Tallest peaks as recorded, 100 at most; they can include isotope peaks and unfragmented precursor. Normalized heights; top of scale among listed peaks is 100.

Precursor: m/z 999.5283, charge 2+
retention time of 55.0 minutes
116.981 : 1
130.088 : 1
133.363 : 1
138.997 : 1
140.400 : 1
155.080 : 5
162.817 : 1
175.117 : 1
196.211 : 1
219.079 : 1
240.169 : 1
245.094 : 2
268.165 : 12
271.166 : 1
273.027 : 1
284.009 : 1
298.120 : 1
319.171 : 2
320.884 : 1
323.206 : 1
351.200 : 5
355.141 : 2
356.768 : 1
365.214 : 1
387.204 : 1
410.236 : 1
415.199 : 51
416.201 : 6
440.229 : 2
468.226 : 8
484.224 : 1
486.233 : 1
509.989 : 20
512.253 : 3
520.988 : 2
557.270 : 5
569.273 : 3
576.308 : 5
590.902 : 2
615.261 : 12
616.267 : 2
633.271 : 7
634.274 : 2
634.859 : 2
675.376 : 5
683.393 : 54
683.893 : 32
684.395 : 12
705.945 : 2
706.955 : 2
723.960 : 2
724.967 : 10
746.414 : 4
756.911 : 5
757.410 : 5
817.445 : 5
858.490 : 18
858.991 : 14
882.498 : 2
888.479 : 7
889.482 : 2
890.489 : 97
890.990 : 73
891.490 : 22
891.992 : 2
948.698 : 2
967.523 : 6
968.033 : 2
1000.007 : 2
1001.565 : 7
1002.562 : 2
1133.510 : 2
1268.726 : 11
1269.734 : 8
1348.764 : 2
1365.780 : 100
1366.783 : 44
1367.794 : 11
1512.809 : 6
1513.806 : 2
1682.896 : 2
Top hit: SMPGLM[Oxidation]PPGLLAAAVSGLGSR
Estimated confidence: almost certain, 99%
Share of listed intensity explained: 90%
Bond coverage: 13 of 20
Source protein: Interferon regulatory factor 2-binding protein 1 (IRF2BP1, Q8IU81)
Protein positions: 157-177
Measured neutral mass: 1997.042 Da
Stretches of unproven order: S1-M2, G4-L5, P8-L10, S16-L18, G19-S20
Assignments: internal-PG = 155.080, y1 = 175.117, b2 = 219.079, internal-M[Oxidation]P = 245.094, internal-PGL = 268.165, b3-H2O = 298.120, y3 = 319.171, b4-H2O = 355.141, internal-PPGL = 365.214, internal-PGLM[Oxidation] = 415.199, internal-PGLM[Oxidation] M+1 = 416.201, b5-H2O = 468.226, b5 = 486.233, internal-PGLM[Oxidation]P = 512.253, b6-CH4SO = 569.273, y6 = 576.308, b6-H2O = 615.261, b6-H2O M+1 = 616.267, b6 = 633.271, b6 M+1 = 634.274, y14²⁺ = 634.859, y7 = 675.376, y15²⁺ = 683.393, y15²⁺ M+1 = 683.893, y15²⁺ M+2 = 684.395, y8 = 746.414, y16²⁺ = 756.911, y16²⁺ M+1 = 757.410, y9 = 817.445, y19-CH4SO²⁺ = 858.490, y19-CH4SO²⁺ M+1 = 858.991, y10 = 888.479, y10 M+1 = 889.482, y19²⁺ = 890.489, y19²⁺ M+1 = 890.990, y19²⁺ M+2 = 891.490, y19²⁺ M+3 = 891.992, p-CH4SO²⁺ = 967.523, p-CH4SO²⁺ M+1 = 968.033, y11 = 1001.565, y11 M+1 = 1002.562, y14 = 1268.726, y14 M+1 = 1269.734, y15-NH3 = 1348.764, y15 = 1365.780, y15 M+1 = 1366.783, y15 M+2 = 1367.794, y16 = 1512.809, y16 M+1 = 1513.806, y18 = 1682.896

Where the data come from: The analysed material came from Homo sapiens. Fragmentation = HCD.